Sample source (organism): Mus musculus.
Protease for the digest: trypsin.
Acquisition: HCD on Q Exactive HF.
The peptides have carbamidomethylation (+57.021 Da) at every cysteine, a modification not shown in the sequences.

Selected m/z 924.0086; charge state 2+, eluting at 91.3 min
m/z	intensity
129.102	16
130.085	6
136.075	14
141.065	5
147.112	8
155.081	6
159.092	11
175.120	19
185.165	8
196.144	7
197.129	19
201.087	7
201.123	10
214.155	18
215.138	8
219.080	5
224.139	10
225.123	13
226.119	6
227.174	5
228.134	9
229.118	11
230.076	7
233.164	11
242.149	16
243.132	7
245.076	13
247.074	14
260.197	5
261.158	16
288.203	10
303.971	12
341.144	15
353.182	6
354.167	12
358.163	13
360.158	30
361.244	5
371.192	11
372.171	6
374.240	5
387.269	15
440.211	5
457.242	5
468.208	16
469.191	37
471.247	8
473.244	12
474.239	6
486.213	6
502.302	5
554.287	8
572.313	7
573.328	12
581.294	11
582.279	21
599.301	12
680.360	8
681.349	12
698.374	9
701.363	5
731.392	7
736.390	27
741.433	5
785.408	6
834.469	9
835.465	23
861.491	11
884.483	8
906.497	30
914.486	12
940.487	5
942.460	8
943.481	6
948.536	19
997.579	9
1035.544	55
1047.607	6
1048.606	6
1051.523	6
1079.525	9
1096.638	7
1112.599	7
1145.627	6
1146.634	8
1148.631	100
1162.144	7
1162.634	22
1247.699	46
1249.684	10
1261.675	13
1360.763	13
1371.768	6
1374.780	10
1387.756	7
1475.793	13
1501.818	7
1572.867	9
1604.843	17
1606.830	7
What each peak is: 129.102 y1-H2O, 130.085 y1-NH3, 147.112 y1, 219.080 a2, 247.074 b2, 260.197 y2, 360.158 b3, 361.244 y3, 473.244 b4, 861.491 y9, 948.536 y10, 1047.607 y11, 1048.606 y11 isotope, 1162.634 y12, 1374.780 y14
Proposed peptide: DMLILVDVSGSVSGLTLK - 90%
PTMs: none
Bond coverage: 10 of 17
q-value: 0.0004
Protein match: Voltage-dependent calcium channel subunit alpha-2/delta-1 (Cacna2d1, O08532)
Protein positions: 253-270
Observed mass: 1846.003 Da
Residues whose order the peaks leave open: D1-M2, L5-V6, G10-L15
Likely co-fragmented peptide: QLEDLVIEAVYADVLR/2 at m/z 923.50, with 175.120 y1, 242.149 b2, 288.203 y2, 371.192 b3, 387.269 y3, 599.301 b5, 698.374 b6, 835.465 y7, 906.497 y8, 1035.544 y9, 1148.631 y10, 1247.699 y11, 1604.843 y14